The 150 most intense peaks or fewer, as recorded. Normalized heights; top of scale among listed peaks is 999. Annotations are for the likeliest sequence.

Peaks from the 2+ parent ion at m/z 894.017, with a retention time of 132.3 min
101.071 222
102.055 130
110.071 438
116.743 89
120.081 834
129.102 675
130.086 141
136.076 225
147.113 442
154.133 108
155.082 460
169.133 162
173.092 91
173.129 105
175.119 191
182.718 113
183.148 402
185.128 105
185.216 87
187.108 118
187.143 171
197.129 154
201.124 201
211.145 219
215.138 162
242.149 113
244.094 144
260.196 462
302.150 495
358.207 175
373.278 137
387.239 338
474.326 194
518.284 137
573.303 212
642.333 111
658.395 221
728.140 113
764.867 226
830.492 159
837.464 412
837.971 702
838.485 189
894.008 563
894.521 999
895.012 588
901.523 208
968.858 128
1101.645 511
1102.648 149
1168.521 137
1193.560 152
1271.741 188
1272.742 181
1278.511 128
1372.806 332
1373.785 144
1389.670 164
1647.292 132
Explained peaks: 101.071 (Q immonium) | 120.081 (F immonium) | 129.102 (y1-H2O) | 130.086 (y1-NH3) | 147.113 (y1) | 183.148 (a2) | 211.145 (b2) | 260.196 (y2) | 302.150 (int PGF) | 373.278 (y3) | 474.326 (y4) | 573.303 (b6) | 830.492 (y7) | 837.464 (y16(2+)) | 837.971 (y16(2+) M+1) | 894.008 (precursor(2+)) | 901.523 (y8) | 1101.645 (y10) | 1102.648 (y10 M+1) | 1271.741 (y12) | 1272.742 (y12 M+1) | 1372.806 (y13)
Peptide matches:
  LPGFTGLSIADQITLLK | very high, 99%
Molecular formula: C83H139N19O24 | Monoisotopic mass: 1786.0240 Da | Backbone bonds with an ion: 12 of 16 | From protein: Retinoic acid receptor gamma (Rarg, P18911) | Protein positions: 248-264 | Taxon: Mus musculus | Precursor neutral mass: 1786.019 Da

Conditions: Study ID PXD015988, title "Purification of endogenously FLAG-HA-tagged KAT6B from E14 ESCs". Taxon: Mus musculus. Digestion protease: trypsin. Acquisition details: instrument Orbitrap Fusion Lumos, fragmentation HCD.